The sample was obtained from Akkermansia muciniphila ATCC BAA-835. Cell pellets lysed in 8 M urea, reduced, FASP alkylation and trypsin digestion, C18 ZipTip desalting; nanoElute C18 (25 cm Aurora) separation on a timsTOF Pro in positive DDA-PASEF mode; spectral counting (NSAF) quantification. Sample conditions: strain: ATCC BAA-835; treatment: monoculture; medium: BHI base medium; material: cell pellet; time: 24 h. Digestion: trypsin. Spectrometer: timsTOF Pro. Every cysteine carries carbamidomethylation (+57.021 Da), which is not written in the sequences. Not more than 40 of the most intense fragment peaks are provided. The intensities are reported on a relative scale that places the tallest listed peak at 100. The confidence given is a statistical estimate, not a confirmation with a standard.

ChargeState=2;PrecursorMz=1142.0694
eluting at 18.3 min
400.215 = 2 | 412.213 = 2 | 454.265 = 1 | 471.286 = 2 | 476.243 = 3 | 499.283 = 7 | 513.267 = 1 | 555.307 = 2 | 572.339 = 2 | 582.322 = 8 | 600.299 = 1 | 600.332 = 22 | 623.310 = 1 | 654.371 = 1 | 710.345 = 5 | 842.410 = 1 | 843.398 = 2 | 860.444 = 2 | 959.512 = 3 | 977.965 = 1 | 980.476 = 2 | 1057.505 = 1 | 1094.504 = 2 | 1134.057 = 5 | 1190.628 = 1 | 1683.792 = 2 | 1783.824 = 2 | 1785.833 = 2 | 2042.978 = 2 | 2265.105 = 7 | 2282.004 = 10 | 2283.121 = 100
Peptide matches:
1. VAASGLTPYVTENGNVSFTEAR | high
Explained intensity: 80%
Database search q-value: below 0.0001
Protein's organism: Akkermansia muciniphila
Observed mass: 2282.124 Da
Annotation: 471.286 is a6, 476.243 is y4, 499.283 is b6, 572.339 is a7, 582.322 is b7-H2O, 600.332 is b7, 623.310 is y5, 710.345 is y6, 842.410 is y15²⁺, 860.444 is b9, 959.512 is b10, 977.965 is y18²⁺, 980.476 is y9, 1094.504 is y10, 1683.792 is y15, 2283.121 is precursor